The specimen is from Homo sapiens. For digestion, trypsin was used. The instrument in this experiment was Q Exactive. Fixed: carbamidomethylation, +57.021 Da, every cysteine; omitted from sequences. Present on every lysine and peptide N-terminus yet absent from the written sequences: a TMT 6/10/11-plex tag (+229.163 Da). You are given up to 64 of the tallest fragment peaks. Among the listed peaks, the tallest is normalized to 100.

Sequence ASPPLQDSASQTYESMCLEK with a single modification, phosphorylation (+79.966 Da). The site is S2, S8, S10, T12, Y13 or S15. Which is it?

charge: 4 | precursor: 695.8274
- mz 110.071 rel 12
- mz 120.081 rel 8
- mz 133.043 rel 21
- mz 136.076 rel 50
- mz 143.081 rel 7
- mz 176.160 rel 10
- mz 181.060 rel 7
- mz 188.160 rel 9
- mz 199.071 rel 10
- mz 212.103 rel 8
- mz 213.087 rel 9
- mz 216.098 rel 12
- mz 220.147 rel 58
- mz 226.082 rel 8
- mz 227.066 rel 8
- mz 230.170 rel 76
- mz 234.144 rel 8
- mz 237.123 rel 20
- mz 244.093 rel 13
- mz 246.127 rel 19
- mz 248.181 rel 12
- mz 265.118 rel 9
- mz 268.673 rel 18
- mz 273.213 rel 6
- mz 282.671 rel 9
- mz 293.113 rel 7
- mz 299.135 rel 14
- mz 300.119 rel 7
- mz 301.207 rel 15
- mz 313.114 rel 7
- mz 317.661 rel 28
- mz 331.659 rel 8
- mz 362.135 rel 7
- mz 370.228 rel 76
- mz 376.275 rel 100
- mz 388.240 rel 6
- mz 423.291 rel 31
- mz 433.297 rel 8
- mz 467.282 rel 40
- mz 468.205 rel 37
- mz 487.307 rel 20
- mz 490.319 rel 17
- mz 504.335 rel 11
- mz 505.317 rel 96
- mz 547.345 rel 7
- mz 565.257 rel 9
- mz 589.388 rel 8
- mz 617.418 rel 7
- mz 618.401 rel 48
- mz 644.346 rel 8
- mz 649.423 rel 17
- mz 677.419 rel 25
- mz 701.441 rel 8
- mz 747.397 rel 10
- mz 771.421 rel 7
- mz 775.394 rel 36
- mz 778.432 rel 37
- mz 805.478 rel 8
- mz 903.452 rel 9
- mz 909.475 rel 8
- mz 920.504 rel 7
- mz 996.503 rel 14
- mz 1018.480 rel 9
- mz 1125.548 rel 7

The answer is S2, corresponding to AS(+79.97)PPLQDSASQTYESMCLEK. S2 accounts for b2 at 468.205, b5 at 775.394 and b6 at 903.452, which S8 cannot do. b2 at 468.205, b5 at 775.394 and b6 at 903.452 will fit S2 but will not fit S10. The ions b2 at 468.205, b5 at 775.394 and b6 at 903.452 fit S2 and not T12.

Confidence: confident, 99%
Marked peaks: 376.275 -> y1 +K, 505.317 -> y2 +E, 618.401 -> y3 +L, 778.432 -> y4 +C, 909.475 -> y5 +M, 996.503 -> y6 +S, 1125.548 -> y7 +E, 301.207 -> b1 +A, 468.205 -> b2 +S(+79.97), 565.257 -> b3 +P, 775.394 -> b5 +PL, 903.452 -> b6 +Q, 1018.480 -> b7 +D, 487.307 -> y2-H2O, 370.228 -> b2-H3PO4, 467.282 -> b3-H3PO4, 677.419 -> b5-H3PO4, 805.478 -> b6-H3PO4, 920.504 -> b7-H3PO4, 273.213 -> a1, 747.397 -> a5, 216.098 -> int. SQ, 237.123 -> int. TY-CO, 244.093 -> int. QD, 265.118 -> int. TY, 293.113 -> int. YE, 133.043 -> imm(C(cam)), 136.076 -> imm(Y), 230.170 -> whole tag